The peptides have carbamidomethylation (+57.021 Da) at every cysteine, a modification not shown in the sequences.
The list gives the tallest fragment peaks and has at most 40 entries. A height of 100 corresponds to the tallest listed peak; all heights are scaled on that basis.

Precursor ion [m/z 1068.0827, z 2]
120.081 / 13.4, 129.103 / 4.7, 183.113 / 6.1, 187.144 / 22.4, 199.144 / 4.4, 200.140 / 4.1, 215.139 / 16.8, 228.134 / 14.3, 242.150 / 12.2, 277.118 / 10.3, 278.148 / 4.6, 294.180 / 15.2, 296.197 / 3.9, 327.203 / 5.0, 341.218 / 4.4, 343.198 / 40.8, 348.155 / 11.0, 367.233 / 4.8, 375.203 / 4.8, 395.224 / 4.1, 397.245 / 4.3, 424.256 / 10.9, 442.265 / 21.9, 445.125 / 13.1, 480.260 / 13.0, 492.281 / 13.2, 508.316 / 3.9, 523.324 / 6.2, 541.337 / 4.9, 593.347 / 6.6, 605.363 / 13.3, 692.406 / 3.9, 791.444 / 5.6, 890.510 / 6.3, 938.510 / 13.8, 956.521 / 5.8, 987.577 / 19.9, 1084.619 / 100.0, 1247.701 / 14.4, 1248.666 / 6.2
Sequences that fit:
1. TLQVVFEAYPPPTVLWFK: 0.99
Modifications: none
Formula: C107H155N21O25
Error: +0.3 ppm
Backbone bonds with an ion: 12 of 17
From protein: Platelet-derived growth factor receptor beta (PDGFRB, P09619)
Protein positions: 335-352
Precursor neutral mass: 2134.151 Da
Labelled peaks:
120.081 / 13.4 [imm F], 129.103 / 4.7 [y1-H2O], 183.113 / 6.1 [none], 187.144 / 22.4 [a2], 199.144 / 4.4 [int. VV], 200.140 / 4.1 [int. QV-CO], 215.139 / 16.8 [b2], 228.134 / 14.3 [int. QV], 242.150 / 12.2 [int. LQ], 277.118 / 10.3 [int. FE], 278.148 / 4.6 [none], 294.180 / 15.2 [y2], 296.197 / 3.9 [none], 327.203 / 5.0 [int. QVV], 341.218 / 4.4 [int. LQV], 343.198 / 40.8 [b3], 348.155 / 11.0 [int. FEA], 367.233 / 4.8 [none], 375.203 / 4.8 [none], 395.224 / 4.1 [none], 397.245 / 4.3 [none], 424.256 / 10.9 [b4-H2O], 442.265 / 21.9 [b4], 445.125 / 13.1 [none], 480.260 / 13.0 [y3], 492.281 / 13.2 [int. PPPTV], 508.316 / 3.9 [int. PPTVL], 523.324 / 6.2 [b5-H2O], 541.337 / 4.9 [b5], 593.347 / 6.6 [y4], 605.363 / 13.3 [int. PPPTVL], 692.406 / 3.9 [y5], 791.444 / 5.6 [none], 890.510 / 6.3 [y7], 938.510 / 13.8 [none], 956.521 / 5.8 [none], 987.577 / 19.9 [y8], 1084.619 / 100.0 [y9], 1247.701 / 14.4 [y10], 1248.666 / 6.2 [none]

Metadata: Taxon: Homo sapiens. Enzymatic digestion was performed using trypsin. Fragmentation type: HCD.